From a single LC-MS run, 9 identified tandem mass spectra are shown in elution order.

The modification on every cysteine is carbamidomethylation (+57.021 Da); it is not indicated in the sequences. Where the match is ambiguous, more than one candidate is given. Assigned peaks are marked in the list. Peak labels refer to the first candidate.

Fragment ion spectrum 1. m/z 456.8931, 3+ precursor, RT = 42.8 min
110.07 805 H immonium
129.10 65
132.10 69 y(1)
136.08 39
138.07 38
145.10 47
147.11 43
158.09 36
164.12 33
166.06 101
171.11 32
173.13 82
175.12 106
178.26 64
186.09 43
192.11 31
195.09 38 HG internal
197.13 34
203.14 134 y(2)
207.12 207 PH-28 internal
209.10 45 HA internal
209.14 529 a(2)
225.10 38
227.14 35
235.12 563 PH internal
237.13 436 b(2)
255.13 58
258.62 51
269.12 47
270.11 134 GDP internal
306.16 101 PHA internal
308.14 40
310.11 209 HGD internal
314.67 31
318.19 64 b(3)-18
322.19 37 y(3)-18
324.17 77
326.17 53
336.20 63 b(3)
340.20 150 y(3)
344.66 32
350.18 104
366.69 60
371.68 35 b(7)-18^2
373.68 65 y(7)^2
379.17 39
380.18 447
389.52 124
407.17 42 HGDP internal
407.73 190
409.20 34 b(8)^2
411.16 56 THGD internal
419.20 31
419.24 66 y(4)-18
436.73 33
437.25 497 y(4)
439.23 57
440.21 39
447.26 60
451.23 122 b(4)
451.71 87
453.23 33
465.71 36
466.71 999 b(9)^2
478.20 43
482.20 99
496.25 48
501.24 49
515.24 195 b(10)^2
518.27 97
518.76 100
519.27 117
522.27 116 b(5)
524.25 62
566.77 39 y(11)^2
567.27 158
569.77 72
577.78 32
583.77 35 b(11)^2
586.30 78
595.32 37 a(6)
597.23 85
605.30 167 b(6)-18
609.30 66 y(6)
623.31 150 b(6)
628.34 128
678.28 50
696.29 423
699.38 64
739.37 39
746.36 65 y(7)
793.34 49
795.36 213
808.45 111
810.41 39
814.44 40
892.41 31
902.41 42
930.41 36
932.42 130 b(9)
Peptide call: HVVDATHGDPHAL
Confidence: 0.99

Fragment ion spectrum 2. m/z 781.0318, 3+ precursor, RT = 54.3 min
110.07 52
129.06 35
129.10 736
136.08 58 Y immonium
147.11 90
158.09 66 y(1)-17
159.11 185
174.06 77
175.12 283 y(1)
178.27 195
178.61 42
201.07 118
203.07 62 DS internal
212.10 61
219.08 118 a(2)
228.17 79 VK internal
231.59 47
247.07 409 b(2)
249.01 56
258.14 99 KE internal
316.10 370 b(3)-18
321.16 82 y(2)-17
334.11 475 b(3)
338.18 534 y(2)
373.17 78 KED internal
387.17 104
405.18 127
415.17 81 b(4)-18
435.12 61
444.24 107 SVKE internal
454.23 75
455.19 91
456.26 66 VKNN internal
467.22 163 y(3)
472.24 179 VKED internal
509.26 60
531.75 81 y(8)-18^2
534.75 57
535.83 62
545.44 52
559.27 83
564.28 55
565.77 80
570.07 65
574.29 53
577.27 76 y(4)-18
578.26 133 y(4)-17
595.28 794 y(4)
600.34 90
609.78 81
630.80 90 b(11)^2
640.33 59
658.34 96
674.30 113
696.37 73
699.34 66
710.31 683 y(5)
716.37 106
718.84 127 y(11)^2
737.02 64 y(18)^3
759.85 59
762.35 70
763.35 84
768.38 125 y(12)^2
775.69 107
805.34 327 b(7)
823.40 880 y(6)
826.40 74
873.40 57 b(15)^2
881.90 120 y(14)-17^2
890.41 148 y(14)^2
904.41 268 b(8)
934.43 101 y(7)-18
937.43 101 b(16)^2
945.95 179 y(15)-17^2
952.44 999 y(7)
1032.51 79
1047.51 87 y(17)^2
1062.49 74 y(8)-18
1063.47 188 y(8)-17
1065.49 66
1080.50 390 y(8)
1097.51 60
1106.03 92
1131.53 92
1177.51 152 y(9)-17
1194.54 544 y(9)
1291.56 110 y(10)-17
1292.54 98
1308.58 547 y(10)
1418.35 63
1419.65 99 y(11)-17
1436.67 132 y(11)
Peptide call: MDSVKEDVKNNQELDQEYR as its M+1 isotope
Confidence: 0.99

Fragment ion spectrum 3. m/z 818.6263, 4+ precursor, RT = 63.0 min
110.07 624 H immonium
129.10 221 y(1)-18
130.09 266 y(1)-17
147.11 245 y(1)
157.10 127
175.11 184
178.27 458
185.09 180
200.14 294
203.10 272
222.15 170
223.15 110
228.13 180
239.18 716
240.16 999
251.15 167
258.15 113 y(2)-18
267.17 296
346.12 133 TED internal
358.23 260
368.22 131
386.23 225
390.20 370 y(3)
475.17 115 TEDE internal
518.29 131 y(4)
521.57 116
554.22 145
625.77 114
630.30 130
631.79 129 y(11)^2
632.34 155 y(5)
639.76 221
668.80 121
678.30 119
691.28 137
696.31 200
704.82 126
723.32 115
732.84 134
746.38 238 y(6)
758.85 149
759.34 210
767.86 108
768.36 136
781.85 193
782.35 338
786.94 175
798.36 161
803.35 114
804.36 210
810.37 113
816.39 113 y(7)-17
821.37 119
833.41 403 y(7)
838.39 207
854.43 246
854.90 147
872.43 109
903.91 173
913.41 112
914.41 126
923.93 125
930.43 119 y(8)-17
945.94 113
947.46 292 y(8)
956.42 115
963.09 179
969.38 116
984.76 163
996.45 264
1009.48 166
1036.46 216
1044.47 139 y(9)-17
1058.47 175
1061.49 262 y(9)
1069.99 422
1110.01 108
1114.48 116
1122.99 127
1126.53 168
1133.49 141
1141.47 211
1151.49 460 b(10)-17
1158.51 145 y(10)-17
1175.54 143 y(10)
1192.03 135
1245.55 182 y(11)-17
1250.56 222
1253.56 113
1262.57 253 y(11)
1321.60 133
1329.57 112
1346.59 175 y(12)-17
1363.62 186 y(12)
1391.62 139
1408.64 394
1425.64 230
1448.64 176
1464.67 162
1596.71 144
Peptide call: GEKTEDEIHEDTAHLMATSNNNSNNKNEK as its M+1 isotope
Confidence: 0.90

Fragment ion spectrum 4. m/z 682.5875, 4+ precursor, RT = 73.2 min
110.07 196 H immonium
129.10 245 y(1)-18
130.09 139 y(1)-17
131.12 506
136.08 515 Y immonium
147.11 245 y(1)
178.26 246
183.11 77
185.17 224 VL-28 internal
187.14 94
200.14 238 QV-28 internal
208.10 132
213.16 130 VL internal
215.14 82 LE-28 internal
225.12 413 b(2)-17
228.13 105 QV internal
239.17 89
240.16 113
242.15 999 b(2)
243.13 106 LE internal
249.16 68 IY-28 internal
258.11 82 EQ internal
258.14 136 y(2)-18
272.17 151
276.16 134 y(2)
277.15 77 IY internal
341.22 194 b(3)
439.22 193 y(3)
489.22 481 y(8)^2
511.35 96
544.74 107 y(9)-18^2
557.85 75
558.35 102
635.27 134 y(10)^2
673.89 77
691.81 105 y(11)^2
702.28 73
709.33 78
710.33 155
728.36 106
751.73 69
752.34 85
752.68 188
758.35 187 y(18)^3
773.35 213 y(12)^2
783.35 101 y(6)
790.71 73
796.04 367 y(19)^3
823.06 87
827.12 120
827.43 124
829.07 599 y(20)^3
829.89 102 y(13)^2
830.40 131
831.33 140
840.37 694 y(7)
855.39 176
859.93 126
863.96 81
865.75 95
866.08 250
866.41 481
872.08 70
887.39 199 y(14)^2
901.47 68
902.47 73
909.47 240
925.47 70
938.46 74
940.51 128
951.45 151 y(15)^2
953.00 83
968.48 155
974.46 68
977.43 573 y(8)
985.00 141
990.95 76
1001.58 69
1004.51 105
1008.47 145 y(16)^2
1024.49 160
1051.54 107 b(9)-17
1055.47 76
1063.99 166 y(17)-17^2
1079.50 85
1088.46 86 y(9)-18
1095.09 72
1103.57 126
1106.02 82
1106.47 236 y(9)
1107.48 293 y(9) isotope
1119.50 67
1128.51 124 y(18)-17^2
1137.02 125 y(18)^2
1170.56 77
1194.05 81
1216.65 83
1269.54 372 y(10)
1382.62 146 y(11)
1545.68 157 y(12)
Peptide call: LQVLEQNKDIYLYEHGSQEYEK as its M+1 isotope
Confidence: 0.98

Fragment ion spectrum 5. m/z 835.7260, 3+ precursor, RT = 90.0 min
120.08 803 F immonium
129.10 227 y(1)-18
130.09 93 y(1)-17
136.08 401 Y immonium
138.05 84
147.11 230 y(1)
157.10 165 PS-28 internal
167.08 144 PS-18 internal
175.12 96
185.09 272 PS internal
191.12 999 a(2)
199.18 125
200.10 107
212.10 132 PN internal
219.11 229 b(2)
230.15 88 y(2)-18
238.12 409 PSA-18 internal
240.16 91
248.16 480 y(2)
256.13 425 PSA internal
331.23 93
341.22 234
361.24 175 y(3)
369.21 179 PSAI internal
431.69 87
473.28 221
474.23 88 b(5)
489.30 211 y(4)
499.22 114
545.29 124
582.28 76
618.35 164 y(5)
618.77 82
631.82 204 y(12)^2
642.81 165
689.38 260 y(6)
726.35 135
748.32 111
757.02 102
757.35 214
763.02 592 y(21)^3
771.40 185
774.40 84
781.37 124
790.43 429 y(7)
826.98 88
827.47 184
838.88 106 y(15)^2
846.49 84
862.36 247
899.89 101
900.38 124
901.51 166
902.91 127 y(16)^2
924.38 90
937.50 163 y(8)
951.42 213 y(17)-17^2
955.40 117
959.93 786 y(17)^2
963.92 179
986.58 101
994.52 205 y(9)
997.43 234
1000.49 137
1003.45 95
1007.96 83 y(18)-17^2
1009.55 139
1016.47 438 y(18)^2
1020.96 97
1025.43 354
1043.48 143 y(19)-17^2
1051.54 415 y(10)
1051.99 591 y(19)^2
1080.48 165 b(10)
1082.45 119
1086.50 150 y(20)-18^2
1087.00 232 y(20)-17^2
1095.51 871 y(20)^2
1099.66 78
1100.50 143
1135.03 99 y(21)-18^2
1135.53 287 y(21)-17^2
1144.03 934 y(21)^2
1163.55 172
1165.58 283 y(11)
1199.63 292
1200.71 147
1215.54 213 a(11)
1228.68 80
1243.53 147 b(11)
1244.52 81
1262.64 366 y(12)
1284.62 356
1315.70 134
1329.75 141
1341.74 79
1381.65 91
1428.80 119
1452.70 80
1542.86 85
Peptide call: AFPSAINQDNYPNGGFTAEQITK + a sodium ion in place of a proton (+21.982 Da) (site open)
Confidence: 0.90

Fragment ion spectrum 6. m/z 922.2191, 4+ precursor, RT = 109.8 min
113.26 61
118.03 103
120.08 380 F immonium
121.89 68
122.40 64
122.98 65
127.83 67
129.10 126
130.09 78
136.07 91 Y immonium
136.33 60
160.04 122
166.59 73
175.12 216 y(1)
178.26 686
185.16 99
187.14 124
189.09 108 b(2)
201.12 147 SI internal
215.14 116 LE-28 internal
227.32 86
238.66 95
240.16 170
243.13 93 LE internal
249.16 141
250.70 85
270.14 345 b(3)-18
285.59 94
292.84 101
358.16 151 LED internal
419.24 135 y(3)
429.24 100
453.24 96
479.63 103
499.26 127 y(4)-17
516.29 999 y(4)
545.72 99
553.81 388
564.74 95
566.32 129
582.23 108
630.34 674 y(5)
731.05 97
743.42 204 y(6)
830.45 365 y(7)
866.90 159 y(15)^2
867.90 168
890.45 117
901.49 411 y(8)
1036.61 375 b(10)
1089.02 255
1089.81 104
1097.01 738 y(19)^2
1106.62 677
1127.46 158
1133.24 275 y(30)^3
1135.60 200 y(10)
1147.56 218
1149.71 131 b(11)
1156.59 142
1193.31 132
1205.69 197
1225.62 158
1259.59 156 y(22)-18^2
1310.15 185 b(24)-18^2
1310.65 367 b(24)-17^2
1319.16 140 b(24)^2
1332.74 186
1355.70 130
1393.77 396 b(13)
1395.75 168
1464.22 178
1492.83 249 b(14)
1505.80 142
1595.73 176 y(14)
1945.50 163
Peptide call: TSVPVRPSVLLEDVPSIYHEDDTSFASLNPPFR as its M+1 isotope
Confidence: 0.99

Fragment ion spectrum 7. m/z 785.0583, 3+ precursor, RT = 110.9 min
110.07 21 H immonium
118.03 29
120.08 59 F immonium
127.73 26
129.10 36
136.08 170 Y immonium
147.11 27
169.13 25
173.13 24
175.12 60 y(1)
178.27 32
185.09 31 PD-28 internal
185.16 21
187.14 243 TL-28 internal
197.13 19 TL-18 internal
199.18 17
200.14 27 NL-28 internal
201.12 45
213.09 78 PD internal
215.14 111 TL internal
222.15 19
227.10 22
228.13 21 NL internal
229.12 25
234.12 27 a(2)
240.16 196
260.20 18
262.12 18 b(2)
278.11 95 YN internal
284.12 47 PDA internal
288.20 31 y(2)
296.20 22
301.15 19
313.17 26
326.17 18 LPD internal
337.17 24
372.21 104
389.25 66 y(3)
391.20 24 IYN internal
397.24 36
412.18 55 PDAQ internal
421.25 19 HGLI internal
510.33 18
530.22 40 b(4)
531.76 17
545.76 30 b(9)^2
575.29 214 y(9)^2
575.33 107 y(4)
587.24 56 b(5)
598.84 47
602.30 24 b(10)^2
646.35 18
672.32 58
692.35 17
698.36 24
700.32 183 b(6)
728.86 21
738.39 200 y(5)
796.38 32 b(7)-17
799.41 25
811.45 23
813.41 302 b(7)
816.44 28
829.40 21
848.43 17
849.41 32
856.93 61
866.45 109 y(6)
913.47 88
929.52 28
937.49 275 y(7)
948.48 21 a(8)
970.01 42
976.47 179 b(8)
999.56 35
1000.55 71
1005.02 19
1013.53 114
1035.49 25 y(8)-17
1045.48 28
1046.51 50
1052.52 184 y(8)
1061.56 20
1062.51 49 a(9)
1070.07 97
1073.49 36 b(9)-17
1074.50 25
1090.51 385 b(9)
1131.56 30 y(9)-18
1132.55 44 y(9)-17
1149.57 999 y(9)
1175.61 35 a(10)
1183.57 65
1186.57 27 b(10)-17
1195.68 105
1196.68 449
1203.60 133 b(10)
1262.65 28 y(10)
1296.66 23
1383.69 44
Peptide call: NFMHGLIYNLPDAQYWTLR as its M+1 isotope
Confidence: 0.99

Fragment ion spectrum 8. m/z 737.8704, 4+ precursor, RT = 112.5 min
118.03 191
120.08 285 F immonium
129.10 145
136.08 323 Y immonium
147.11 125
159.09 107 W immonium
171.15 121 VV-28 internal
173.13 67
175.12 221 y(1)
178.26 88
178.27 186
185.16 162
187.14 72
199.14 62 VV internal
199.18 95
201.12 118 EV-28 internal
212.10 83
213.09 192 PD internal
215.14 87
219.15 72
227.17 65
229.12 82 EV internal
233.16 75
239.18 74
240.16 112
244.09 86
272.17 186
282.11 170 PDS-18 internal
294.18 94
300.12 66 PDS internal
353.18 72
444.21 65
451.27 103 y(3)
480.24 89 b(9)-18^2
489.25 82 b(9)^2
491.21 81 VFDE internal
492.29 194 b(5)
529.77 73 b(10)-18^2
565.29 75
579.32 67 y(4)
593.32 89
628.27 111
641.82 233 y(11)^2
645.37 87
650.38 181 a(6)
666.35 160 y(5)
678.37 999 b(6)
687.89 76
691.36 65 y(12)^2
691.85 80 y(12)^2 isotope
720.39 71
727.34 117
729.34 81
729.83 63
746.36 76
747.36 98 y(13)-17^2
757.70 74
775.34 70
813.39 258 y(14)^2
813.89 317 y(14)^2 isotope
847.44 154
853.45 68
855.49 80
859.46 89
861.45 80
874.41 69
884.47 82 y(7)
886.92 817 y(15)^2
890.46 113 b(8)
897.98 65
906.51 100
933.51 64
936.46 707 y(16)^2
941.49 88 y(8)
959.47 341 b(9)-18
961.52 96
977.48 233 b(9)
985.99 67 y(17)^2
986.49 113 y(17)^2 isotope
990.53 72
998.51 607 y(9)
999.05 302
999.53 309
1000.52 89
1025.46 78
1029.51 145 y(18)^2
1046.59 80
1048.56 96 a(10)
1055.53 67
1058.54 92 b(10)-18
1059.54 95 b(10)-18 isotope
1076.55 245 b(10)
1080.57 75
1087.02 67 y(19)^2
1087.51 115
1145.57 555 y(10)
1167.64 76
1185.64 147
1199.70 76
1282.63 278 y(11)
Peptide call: LHGLAWPDSVVFDEVHFGGFASQYIR as its M+1 isotope
Confidence: 0.99

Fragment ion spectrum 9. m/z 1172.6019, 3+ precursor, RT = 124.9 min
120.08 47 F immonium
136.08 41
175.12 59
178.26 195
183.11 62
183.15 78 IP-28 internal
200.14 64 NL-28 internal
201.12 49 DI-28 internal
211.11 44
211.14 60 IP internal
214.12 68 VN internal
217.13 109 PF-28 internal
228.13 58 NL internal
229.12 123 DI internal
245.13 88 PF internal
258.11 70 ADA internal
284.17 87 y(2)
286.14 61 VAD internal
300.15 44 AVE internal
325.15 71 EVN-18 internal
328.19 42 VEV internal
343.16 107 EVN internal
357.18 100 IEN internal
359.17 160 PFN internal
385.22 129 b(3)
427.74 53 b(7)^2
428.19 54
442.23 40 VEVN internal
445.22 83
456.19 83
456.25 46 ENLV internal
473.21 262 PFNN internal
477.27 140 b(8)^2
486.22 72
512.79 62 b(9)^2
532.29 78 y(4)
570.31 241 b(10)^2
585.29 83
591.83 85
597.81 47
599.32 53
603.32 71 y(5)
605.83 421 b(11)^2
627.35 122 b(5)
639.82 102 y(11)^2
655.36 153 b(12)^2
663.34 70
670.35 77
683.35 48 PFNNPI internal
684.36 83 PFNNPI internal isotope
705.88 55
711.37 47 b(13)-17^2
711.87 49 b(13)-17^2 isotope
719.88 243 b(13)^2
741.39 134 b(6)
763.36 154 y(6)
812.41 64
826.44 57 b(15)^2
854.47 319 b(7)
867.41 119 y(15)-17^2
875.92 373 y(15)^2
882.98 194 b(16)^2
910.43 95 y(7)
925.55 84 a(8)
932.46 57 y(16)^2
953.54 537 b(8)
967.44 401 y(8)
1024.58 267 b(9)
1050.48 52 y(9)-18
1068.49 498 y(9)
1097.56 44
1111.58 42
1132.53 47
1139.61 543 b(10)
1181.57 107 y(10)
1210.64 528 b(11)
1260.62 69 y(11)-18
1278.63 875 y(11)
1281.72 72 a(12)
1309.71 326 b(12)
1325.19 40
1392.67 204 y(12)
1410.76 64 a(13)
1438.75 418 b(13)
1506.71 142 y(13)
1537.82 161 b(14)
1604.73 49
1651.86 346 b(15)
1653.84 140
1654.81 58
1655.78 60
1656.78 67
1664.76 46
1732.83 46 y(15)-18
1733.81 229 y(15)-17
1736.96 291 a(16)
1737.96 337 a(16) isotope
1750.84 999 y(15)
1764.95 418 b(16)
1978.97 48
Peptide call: IRDIENLVADAVEVNIPFNNPITGFCAFTHK as its M+1 isotope
Confidence: 0.99

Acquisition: In terms of species, the sample is from Saccharomyces cerevisiae. Sample conditions: material: recombinant full-length Sgo1 with condensin holo-complex; treatment: BS3 crosslinking; extract: gel band, GluC then trypsin digest. Proteolysis was carried out with trypsin. Measurements were performed with Orbitrap Fusion Lumos as the instrument.